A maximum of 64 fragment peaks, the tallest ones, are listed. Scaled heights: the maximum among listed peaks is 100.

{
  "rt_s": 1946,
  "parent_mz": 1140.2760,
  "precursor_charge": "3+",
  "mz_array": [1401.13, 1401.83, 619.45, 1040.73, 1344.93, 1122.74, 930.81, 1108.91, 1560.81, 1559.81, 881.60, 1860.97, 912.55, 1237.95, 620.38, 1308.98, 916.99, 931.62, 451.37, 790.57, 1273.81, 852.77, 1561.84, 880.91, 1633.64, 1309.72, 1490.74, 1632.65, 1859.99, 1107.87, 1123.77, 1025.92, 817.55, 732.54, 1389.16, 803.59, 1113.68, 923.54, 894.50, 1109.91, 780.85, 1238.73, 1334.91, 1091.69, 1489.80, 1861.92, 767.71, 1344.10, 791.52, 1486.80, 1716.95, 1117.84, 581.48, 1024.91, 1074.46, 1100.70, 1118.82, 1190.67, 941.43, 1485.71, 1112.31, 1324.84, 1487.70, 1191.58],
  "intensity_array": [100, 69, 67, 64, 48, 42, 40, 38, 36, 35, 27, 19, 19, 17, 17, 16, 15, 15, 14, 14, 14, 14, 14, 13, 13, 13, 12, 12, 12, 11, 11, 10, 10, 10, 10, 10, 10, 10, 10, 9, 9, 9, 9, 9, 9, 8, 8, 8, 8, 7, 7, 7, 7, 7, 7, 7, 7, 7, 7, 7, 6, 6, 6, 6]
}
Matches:
1) (+304.21)-HAPSPEPAVQGTGVAGVPEESGDAAAIPAK(+304.21) - 99%
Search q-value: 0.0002
From protein: Uracil-DNA glycosylase (UNG, P13051)
Position in protein: 20-49
Taxon: Homo sapiens
Order not fixed by the main ion series: H1-E6, P7-A8, Q10-G13, V14-A15, P18-S21, G22-D23, P28-A29
Labelled peaks:
y1 451.37
y3 619.45
y3+i 620.38
y4 732.54
b13^2 767.71
y5 803.59
b15^2 852.77
b16^2 880.91
b6 923.54
b17^2 930.81
b8 1091.69
y9-NH3 1100.70
y9 1117.84
b9 1190.67
b9+i 1191.58
b23^2 1237.95
b25^2 1308.98
b26^2 1344.10
b27^2 1401.13
y13 1559.81
y13+i 1560.81
b17 1859.99

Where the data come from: Source species: Homo sapiens. HEK293T cells were subjected to Torin1 treatment or withdrawal of single amino acids, and newly synthesized proteins were labelled with azidohomoalanine, enriched on streptavidin and quantified by TMTpro 16plex. Sample details: strain: HEK293T; material: cultured cells; extract: AHA-labelled newly synthesized proteins, streptavidin enrichment. Cleaved with trypsin. MS/MS on Orbitrap Fusion Lumos, fragmentation by CID. The fragment scans are low resolution (about ±0.5 m/z).